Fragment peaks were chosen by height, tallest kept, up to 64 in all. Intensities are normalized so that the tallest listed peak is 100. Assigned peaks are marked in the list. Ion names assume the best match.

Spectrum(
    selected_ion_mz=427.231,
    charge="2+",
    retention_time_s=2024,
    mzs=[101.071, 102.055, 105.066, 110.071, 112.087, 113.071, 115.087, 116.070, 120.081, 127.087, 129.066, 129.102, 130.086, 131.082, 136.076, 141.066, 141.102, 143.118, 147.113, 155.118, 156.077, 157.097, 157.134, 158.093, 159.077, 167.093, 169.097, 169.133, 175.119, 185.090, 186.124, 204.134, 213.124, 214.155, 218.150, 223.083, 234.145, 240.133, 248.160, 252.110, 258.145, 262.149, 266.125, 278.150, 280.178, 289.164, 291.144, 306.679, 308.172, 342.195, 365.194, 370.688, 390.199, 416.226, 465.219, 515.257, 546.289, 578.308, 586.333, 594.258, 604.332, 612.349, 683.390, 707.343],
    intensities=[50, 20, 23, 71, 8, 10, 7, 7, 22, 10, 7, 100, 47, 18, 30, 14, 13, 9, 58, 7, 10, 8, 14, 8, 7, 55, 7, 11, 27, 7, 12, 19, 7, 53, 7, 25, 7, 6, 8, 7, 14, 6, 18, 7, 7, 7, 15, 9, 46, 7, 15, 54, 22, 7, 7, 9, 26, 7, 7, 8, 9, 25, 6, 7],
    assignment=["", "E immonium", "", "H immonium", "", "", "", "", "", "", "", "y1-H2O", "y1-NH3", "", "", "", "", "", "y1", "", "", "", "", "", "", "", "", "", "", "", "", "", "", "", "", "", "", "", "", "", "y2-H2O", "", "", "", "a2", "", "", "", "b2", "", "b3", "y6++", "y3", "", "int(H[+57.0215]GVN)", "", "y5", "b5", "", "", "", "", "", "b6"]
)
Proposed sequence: IH[+57.0215]GVNEK
Estimated probability: 0.90
Matched intensity: 42%
Bonds covered: 6 of 6
From protein: N-fatty-acyl-amino acid synthase/hydrolase PM20D1 (PM20D1, Q6GTS8)
Organism: Homo sapiens
Observed mass: 852.447 Da
Residues whose order the peaks leave open: none

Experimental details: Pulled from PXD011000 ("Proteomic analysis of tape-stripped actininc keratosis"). The sample was sourced from Homo sapiens. Experimental condition: material: skin stratum corneum (tape strip); clinical group: actinic keratosis lesion. The enzyme used for digestion was trypsin. Peptides were fragmented with HCD and the spectra were recorded on Q Exactive.